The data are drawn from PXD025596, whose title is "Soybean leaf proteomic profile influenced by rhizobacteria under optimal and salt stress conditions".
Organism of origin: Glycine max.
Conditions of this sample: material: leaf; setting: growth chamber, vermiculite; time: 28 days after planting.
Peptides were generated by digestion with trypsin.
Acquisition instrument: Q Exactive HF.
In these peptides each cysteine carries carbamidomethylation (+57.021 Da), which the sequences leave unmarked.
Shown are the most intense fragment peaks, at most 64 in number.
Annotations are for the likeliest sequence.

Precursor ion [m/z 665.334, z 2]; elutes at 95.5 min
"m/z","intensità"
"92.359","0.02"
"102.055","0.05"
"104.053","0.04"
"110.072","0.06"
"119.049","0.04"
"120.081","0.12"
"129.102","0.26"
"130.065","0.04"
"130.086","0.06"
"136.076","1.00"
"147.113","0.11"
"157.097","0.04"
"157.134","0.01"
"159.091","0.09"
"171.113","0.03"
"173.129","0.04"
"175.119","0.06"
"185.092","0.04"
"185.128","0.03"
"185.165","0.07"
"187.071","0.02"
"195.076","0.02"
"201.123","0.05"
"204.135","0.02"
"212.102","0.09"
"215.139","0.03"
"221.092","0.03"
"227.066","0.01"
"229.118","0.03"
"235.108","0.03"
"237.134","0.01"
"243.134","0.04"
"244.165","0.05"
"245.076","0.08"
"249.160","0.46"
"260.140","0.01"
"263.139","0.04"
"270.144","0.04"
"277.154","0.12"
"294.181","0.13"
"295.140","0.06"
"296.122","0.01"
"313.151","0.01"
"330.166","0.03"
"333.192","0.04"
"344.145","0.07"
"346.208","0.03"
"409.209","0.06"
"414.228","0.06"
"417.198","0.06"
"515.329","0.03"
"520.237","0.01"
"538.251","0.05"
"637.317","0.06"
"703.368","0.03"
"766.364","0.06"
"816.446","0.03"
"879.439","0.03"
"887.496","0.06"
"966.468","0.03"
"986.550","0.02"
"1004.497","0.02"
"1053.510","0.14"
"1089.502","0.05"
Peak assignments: 102.06: immonium E, 120.08: immonium F, 129.10: y1-H2O, 130.09: y1-NH3, 136.08: immonium Y, 147.11: y1, 173.13: internal LS-CO, 201.12: internal LS, 215.14: internal LE-CO, 227.07: internal ED-H2O, 229.12: internal EV, 243.13: internal LE, 245.08: internal ED, 249.16: a2, 277.15: b2, 294.18: y2, 330.17: internal SLE, 344.15: internal VED, 409.21: y3, 417.20: internal SSLE, 520.24: y4-H2O, 538.25: y4, 637.32: y5, 766.36: y6, 879.44: y7, 966.47: y8, 1053.51: y9
Match: YLSSLEVEDFK
Confidence in the match: 99%
Lower-ranked matches: none
Modifications: none
Calculated mass: 1328.6500 Da
Explained intensity: 70%
Bond coverage: 9 of 10
Neutral mass: 1328.653 Da
Residues the ladder does not order: Y1-L2